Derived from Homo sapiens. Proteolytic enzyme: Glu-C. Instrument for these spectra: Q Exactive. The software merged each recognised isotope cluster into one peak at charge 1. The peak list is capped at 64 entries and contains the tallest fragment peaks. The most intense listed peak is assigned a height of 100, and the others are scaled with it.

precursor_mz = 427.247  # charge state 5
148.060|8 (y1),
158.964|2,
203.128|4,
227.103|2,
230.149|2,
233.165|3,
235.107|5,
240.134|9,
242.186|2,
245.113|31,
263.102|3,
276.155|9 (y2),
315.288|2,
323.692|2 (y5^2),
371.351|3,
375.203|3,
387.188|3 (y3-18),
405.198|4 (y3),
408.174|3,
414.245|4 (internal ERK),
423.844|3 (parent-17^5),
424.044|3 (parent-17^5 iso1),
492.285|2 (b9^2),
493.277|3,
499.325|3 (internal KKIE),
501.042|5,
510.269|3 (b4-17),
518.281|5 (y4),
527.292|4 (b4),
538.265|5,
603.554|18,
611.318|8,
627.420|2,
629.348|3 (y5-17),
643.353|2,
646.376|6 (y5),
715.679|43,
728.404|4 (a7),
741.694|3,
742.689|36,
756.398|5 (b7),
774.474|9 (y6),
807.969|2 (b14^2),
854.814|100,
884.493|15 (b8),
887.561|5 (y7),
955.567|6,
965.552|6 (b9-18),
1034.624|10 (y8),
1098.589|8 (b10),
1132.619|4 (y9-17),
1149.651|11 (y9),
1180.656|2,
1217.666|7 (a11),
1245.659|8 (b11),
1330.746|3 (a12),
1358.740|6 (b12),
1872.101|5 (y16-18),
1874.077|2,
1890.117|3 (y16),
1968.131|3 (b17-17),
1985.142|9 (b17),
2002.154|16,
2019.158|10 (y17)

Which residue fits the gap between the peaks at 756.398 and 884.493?
It works out to 128.095, which fits lysine (K) (residue mass 128.095).

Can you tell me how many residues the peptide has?
Length: 18 residues.

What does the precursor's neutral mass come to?
2131.199 Da, which is the difference m/z − 1.00728 multiplied by 5.

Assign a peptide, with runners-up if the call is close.
1. (ac)-AERKGTAKVDFLKKIEKE, 99%

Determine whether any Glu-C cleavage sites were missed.
2 (after E2 and E16).

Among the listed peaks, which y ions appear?
y1, y2, y3, y4, y5, y6, y7, y8, y9, y16 and y17.